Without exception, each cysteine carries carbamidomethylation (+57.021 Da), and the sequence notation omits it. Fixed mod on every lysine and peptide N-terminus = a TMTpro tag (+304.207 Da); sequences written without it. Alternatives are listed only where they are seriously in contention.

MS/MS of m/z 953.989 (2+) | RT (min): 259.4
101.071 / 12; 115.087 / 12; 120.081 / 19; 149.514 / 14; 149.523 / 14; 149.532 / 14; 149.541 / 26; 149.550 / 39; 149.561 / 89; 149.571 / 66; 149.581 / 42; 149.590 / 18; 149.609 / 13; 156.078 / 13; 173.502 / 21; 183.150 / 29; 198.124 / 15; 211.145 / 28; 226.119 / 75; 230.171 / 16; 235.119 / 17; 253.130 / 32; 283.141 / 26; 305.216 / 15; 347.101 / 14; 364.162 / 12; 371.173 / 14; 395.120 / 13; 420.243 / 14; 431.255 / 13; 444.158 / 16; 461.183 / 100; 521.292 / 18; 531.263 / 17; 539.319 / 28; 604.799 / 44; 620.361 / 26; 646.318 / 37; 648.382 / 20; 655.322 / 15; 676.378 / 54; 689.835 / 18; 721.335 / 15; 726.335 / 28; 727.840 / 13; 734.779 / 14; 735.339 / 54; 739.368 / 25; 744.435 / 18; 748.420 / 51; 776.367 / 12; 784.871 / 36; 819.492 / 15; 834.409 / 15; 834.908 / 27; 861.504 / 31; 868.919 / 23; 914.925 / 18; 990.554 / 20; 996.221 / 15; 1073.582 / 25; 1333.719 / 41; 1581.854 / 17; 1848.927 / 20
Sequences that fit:
* DTVQLETLELPQGC: 0.99
Formula: C75[13C]7H136N18[15N]2O29S; Matched intensity: 24%; Taxon: Mus musculus; Termini: one end was not made by the enzyme
Fragment ions: 461.183 [y_4], 420.243 [b_1], 521.292 [b_2], 620.361 [b_3], 748.420 [b_4], 861.504 [b_5], 990.554 [b_6], 1333.719 [b_9], 347.101 [y_3-NH3], 444.158 [y_4-NH3], 1073.582 [b_7-H2O], 283.141 [internal-PQG], 101.071 [immonium Q], 305.216 [tag ion]

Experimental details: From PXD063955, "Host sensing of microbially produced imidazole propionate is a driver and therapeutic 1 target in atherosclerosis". Species: Mus musculus. Peptides were generated by digestion with trypsin. Measured on Orbitrap Fusion (HCD).